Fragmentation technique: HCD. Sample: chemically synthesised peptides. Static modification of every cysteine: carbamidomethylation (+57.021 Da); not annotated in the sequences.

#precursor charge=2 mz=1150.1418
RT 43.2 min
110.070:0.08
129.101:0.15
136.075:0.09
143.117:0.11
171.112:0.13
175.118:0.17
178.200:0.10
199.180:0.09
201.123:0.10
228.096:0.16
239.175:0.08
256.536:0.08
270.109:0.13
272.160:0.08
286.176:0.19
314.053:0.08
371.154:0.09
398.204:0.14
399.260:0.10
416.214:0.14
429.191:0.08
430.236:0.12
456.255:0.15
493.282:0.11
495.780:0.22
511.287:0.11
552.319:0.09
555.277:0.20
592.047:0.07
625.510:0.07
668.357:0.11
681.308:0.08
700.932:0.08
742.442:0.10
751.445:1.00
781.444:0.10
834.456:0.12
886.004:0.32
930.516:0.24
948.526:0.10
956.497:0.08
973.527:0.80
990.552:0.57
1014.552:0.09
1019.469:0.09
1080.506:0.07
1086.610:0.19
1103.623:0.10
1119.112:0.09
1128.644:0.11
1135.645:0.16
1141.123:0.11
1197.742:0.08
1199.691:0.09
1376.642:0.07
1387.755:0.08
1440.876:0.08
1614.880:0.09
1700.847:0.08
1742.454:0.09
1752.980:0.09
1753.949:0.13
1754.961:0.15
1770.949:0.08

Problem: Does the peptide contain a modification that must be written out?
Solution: Nope.

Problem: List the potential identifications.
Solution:
#1 AVTSGLPGDTALLLPPSPRPSPR 99%

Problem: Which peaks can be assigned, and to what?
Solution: 751.445 is y14^2, 973.527 is y9-NH3, 990.552 is y9, 886.004 is y17^2, 555.277 is internal-PGDTAL, 286.176 is internal-TAL, 1086.610 is y10-NH3, 175.118 is y1, 1754.961 is y17-NH3 iso1, 456.255 is y4, 398.204 is b5-H2O, 416.214 is b5, 270.109 is internal-PGD, 1753.949 is y17-NH3, 171.112 is b2, 511.287 is b6-H2O, 143.117 is a2, 1141.123 is p-H2O^2, 742.442 is y14-H2O^2, 1103.623 is y10, 201.123 is internal-VT, 399.260 is internal-TALL, 1014.552 is b21^2, 1752.980 is y17-H2O, 1199.691 is y11-NH3, 371.154 is internal-PGDT, 700.932 is y13^2, 272.160 is b3

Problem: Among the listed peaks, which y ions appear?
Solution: y1, y4, y9, y10, y13, y14 and y17.

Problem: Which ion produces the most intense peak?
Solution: m/z 751.445 represents y14^2, namely the last 14 residues (TALLLPPSPRPSPR), charge 2+.